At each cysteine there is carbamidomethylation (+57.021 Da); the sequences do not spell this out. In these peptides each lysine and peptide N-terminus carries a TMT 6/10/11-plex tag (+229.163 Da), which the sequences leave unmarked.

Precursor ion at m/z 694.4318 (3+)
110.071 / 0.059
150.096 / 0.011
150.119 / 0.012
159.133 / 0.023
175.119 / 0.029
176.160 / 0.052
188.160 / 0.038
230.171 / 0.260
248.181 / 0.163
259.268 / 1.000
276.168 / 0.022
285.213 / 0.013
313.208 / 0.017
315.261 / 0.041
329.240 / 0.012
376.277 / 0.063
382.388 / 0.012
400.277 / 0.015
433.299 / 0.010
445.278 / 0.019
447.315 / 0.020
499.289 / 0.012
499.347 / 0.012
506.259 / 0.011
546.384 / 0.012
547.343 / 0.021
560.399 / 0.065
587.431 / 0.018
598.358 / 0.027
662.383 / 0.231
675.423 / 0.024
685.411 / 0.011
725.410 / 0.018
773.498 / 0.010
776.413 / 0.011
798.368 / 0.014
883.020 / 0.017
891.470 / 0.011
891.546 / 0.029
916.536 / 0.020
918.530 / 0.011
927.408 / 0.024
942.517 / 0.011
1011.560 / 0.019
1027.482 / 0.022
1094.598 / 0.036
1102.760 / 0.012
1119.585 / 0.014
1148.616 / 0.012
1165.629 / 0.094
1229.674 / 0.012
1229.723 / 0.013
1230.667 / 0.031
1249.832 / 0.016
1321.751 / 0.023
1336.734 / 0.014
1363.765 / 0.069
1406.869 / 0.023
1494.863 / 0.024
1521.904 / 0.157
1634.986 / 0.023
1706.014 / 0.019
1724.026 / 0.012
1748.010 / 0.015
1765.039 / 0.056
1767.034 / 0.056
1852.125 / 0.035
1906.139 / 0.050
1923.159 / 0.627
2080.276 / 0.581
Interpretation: KGEKFEDLAK, 90%
Modified residues: only the fixed ones
Chemical formula: C84[13C]16H165N17[15N]4O25
Mass error: +1.5 ppm
Intensity explained: 15%
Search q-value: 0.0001
Source protein: Foldase protein PrsA (prsA, P24327)
Taxon: Bacillus subtilis
Neutral mass: 2080.274 Da
Stretches of unproven order: G2-E3, K4-E6
Peak identities: whole tag at 230.171, y1 at 376.277, y2 at 447.315, y3 at 560.399, b1 at 587.431, y4 at 675.423, b3 at 773.498, b6 at 1406.869, y9 at 1494.863, b7 at 1521.904, b8 at 1634.986, b9 at 1706.014

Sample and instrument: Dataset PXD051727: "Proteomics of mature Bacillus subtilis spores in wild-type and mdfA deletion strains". The biological material was derived from Bacillus subtilis PY79. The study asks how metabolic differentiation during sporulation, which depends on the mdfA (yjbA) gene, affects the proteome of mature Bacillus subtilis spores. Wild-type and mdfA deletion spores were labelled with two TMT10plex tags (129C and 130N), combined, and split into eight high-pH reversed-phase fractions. Conditions of this sample: strain: PY79; material: mature spores; extract: high pH reversed-phase peptide fraction; fraction: 5. The protein sample was treated with trypsin for digestion. The peptides were measured on Orbitrap Fusion.